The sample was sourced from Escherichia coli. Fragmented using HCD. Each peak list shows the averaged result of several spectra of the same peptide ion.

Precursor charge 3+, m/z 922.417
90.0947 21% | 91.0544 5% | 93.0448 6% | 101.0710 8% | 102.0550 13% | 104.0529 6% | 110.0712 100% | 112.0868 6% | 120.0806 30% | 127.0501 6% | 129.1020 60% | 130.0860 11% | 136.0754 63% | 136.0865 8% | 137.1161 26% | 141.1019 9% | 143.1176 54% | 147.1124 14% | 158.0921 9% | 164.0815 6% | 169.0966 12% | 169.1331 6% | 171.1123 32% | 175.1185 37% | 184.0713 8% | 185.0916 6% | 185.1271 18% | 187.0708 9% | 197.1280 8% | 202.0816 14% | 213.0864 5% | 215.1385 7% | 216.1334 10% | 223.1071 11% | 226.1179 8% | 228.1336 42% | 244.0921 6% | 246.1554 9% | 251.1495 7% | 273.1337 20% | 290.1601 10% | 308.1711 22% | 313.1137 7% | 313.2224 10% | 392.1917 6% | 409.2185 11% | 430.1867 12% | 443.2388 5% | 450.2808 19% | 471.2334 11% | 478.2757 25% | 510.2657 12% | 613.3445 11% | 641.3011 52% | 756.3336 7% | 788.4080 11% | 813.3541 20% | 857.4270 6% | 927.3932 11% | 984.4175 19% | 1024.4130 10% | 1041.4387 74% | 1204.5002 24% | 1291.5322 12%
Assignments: 175.1185 y1; 246.1554 y2; 409.2185 y3; 510.2657 y4; 641.3011 y5; 756.3336 y6; 813.3541 y7; 927.3932 y8; 984.4175 y9; 1041.4387 y10; 1204.5002 y11; 1291.5322 y12; 171.1123 b2; 228.1336 b3; 478.2757 b5; 788.4080 b7; 158.0921 y1-17; 392.1917 y3-17; 1024.4130 y10-17; 857.4270 b8-18; 143.1176 a2; 450.2808 a5; 184.0713 int(NS-18); 187.0708 int(GE); 202.0816 int(NS); 216.1334 int(SK); 244.0921 int(EN); 251.1495 int(LH); 308.1711 int(GLH); 471.2334 int(GLHY); 102.0550 imm(E); 104.0529 imm(M); 110.0712 imm(H); 112.0868 imm(R-17); 120.0806 imm(F); 136.0754 imm(Y)
Match: AVGLHYFSKGNGENSYGGNGDMTYAR
Reliability: very high
Molecular formula: C119H173N35O40S; Theoretical neutral mass: 2764.2300 Da; Matched intensity: 71%; Organism: Escherichia coli; Residues the ladder does not order: A1-V2, L4-H5, Y6-F7, S8-N14